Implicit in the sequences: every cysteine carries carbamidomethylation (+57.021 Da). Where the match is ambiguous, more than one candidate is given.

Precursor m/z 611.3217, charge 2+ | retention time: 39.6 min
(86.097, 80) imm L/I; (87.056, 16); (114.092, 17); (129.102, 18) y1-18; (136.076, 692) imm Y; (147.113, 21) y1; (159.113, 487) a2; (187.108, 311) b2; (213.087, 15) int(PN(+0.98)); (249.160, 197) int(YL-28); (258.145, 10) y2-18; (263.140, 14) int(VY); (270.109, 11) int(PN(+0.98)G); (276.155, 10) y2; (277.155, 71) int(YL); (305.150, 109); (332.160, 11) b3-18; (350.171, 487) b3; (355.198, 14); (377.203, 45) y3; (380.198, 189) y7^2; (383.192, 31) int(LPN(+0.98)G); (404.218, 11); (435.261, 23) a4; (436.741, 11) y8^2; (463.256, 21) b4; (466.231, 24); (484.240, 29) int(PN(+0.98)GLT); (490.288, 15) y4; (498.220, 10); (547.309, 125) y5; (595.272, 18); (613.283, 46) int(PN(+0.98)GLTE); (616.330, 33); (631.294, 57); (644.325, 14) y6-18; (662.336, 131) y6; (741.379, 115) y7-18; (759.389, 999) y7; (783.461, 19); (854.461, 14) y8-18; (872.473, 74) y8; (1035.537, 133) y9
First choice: SVYLPN(+0.98)GLTEK
Certainty: 0.99
Mods: deamidation on N6
Calculated mass: 1220.6289 Da
Intensity explained: 93%
Cleavages seen: 9 of 10
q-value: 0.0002
Source protein: Slr1066 protein (slr1066, P72902)
Protein's organism: Synechocystis sp.

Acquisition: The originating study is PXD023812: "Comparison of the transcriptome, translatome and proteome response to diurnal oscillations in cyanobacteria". Organism of origin: Synechocystis sp. PCC 6803 substr. GT-I. Conditions of this sample: strain: PCC 6803 substrain GT-I; material: cells; medium: BG-11; setting: turbidostat photobioreactor, artificial day-night light regime, 7% CO2. Proteolytic enzyme: trypsin. The peptide ions were fragmented by HCD; the mass spectrometer was Q Exactive HF.